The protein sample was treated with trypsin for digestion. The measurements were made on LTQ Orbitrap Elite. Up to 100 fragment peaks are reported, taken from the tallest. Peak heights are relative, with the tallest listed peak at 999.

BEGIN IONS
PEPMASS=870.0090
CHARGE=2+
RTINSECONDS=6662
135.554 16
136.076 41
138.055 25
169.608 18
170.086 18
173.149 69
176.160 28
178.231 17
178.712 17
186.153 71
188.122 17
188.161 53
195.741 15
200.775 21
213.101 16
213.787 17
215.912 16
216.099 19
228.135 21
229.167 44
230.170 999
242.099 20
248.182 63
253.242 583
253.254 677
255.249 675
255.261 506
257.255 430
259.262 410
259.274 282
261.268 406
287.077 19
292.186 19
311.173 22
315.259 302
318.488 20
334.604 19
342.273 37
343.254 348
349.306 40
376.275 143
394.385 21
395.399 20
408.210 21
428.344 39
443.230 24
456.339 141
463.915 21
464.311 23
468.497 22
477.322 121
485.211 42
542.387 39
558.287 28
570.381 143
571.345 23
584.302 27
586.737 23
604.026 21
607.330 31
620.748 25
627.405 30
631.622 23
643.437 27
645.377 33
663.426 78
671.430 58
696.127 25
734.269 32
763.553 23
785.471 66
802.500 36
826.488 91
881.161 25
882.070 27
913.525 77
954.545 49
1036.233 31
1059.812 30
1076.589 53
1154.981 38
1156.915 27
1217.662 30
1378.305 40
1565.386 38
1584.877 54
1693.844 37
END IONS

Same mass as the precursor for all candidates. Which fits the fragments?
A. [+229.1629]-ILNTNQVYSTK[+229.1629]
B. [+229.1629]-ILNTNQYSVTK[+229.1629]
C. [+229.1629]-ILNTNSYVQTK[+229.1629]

Answer: B

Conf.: 99%
What each peak is: 136.076 immonium Y, 230.170 cleaved tag, 315.259 a1, 343.254 b1, 376.275 y1, 428.344 a2, 456.339 b2, 477.322 y2, 542.387 a3, 570.381 b3, 643.437 a4, 663.426 y4, 671.430 b4, 785.471 b5, 826.488 y5, 913.525 b6, 954.545 y6, 1076.589 b7